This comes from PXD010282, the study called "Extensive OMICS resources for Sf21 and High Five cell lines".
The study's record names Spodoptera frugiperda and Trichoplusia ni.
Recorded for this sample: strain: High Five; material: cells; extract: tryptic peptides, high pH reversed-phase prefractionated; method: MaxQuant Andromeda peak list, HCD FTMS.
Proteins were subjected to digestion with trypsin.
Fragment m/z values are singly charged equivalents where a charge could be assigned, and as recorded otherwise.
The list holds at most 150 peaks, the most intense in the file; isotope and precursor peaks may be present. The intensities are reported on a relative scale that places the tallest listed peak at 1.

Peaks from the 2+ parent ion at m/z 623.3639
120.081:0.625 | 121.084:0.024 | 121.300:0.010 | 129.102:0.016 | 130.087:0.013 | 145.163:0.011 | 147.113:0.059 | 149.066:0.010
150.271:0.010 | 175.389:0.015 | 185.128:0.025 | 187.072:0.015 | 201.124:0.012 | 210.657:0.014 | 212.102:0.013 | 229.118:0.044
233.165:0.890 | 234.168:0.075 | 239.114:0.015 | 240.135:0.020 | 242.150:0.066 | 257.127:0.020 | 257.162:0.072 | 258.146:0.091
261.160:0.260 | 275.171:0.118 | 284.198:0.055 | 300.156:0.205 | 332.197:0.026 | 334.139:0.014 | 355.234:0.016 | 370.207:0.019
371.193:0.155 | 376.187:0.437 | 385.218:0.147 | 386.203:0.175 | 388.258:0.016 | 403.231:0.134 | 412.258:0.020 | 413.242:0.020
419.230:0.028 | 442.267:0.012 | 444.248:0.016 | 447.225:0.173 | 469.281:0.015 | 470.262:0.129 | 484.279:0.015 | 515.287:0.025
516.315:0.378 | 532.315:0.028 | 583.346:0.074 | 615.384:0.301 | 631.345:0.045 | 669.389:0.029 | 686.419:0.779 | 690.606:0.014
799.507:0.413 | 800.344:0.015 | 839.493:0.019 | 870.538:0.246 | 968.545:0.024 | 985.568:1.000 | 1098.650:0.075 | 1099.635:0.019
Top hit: FLDALAVLQQK (99%)
Chemical formula: C58H96N14O16
Monoisotopic mass: 1244.7129 Da
Explained intensity: 93%
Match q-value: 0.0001
Observed mass: 1244.713 Da
Residues whose order the peaks leave open: none
Peak assignments:
Imm-F 120.081
Imm-F M+1 121.084
y1-H2O 129.102
y1-NH3 130.087
y1 147.113
internal AL 185.128
internal DA 187.072
internal LD-CO 201.124
internal LD 229.118
a2 233.165
a2 M+1 234.168
internal LQ 242.150
internal QQ 257.127
y2-H2O 257.162
y2-NH3 258.146
b2 261.160
y2 275.171
internal LAV 284.198
internal LDA 300.156
internal ALAV 355.234
internal LQQ 370.207
internal DALA 371.193
b3 376.187
y3-H2O 385.218
y3-NH3 386.203
y3 403.231
internal AVLQ 412.258
internal LDAL 413.242
a4 419.230
b4 447.225
internal VLQQ 469.281
y9-H2O 2+ 484.279
y4 516.315
y5 615.384
b6 631.345
y6-NH3 669.389
y6 686.419
y7 799.507
y8 870.538
y9-NH3 968.545
y9 985.568
y10 1098.650